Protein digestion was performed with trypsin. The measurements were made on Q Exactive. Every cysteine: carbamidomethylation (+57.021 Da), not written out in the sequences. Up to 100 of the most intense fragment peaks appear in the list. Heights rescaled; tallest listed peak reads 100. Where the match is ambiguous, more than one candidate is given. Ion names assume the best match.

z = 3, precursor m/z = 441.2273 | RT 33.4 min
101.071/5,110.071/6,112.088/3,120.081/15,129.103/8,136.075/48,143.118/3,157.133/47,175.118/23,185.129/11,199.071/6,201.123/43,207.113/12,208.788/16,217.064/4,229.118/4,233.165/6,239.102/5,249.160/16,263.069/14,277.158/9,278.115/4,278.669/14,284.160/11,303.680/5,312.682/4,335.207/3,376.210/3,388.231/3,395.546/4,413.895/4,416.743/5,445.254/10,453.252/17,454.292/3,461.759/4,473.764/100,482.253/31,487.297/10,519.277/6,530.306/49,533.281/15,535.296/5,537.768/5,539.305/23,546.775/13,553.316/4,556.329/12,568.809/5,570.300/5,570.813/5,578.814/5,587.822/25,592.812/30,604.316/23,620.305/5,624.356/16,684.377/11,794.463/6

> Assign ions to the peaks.
m/z 175.118: y1
m/z 556.329: y4
m/z 278.669: y4(2+)
m/z 335.207: y5(2+)
m/z 416.743: y6(2+)
m/z 445.254: y7(2+)
m/z 473.764: y8(2+)
m/z 530.306: y9(2+)
m/z 587.822: y10(2+)
m/z 263.069: b2
m/z 539.305: y4-17
m/z 578.814: y10-18(2+)
m/z 199.071: b2-64
m/z 201.123: int. DL-28
m/z 229.118: int. DL
m/z 278.115: int. GGY
m/z 101.071: imm(Q)
m/z 112.088: imm(R-17)
m/z 136.075: imm(Y)

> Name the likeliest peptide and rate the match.
M[Oxidation]DLGGYLPQRR
ID confidence: 0.99
Other possibilities: none

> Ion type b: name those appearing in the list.
b2.

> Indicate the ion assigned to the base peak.
m/z 473.764, ion y8(2+), the last 8 residues (GGYLPQRR), charge 2+.

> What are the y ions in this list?
y1, y4, y5, y6, y7, y8, y9 and y10.